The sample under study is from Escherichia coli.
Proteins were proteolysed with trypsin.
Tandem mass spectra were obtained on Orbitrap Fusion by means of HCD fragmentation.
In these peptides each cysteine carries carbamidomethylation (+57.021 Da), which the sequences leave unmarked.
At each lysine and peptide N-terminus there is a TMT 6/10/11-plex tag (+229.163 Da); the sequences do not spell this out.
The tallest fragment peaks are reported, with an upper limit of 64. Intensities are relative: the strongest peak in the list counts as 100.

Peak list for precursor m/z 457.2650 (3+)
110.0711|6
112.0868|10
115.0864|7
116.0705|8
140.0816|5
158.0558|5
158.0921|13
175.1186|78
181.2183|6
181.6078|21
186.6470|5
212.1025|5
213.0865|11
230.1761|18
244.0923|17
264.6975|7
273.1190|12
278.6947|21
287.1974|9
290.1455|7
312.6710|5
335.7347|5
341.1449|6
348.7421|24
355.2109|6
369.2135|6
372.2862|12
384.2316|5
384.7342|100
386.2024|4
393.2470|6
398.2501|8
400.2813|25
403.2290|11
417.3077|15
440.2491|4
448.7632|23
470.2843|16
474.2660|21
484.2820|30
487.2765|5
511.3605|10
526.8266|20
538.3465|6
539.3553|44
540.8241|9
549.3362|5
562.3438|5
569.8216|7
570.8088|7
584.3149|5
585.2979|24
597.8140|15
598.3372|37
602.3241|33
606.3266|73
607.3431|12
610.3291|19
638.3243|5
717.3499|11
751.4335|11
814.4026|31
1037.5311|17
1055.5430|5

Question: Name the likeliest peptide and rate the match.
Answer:
#1 GIRPDQALDR: very high, 99%

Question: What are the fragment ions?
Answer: 175.1186 = y1+, 290.1455 = y2+, 403.2290 = y3+, 474.2660 = y4+, 602.3241 = y5+, 717.3499 = y6+, 814.4026 = y7+, 400.2813 = b2+, 278.6947 = b3++, 384.7342 = b5++, 448.7632 = b6++, 484.2820 = b7++, 540.8241 = b8++, 598.3372 = b9++, 158.0921 = y1-NH3+, 273.1190 = y2-NH3+, 386.2024 = y3-NH3+, 584.3149 = y5-H2O+, 585.2979 = y5-NH3+, 539.3553 = b3-NH3+, 751.4335 = b5-NH3+, 440.2491 = b6-NH3++, 372.2862 = a2+, 213.0865 = internal-PD, 244.0923 = internal-DQ, 341.1449 = internal-PDQ, 112.0868 = Imm-R-NH3

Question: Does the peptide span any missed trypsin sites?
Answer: None.

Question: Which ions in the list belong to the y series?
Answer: y1, y2, y3, y4, y5, y6 and y7.

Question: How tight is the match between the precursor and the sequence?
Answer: That is an error of +4.0 ppm, since the calculated m/z is 457.2632.

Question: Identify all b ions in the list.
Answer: b2, b3, b5, b6, b7, b8 and b9.